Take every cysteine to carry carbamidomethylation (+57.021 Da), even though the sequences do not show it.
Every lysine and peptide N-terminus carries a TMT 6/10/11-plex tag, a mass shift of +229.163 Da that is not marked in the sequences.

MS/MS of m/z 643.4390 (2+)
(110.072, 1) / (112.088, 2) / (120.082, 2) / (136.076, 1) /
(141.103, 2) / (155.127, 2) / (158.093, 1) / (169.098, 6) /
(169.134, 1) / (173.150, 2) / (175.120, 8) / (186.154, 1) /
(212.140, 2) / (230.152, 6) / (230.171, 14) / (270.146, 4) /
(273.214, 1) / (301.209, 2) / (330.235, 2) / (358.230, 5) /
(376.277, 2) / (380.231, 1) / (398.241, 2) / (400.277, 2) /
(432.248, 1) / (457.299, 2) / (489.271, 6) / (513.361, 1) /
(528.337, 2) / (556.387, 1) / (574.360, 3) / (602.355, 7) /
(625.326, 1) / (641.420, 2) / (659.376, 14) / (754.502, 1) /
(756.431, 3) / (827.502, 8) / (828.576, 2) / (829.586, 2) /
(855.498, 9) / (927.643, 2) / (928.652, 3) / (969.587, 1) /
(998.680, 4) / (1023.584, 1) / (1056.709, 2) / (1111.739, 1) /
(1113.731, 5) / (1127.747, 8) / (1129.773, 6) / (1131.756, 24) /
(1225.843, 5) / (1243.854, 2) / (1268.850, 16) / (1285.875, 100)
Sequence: QVALIKR
Confidence: probable, 90%
PTMs: only the fixed ones
Theoretical neutral mass: 1284.8647 Da
Error: -1.0 ppm
Backbone bonds with an ion: 6 of 6
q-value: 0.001
Protein: ABC transporter substrate-binding protein (H16_A1399, Q0KBT6)
Residues: 151-157
Order not fixed by the main ion series: none
Explained peaks: y1 = 175.120, y5 = 829.586, y6 = 928.652, b1 = 358.230, b2 = 457.299, b3 = 528.337, b4 = 641.420, b5 = 754.502, b6^2 = 556.387, y1-NH3 = 158.093, a1 = 330.235, precursor = 1285.875, imm R-NH3 = 112.088, intact tag = 230.171

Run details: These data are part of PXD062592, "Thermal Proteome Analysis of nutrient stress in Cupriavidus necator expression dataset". The sample was prepared from Cupriavidus necator H16. The sample: strain: H16; material: cells. The protein sample was treated with trypsin for digestion. Tandem mass spectra were obtained on Q Exactive. These are deconvoluted peaks, so an ion of higher charge, the precursor included, can appear at its 1+ m/z.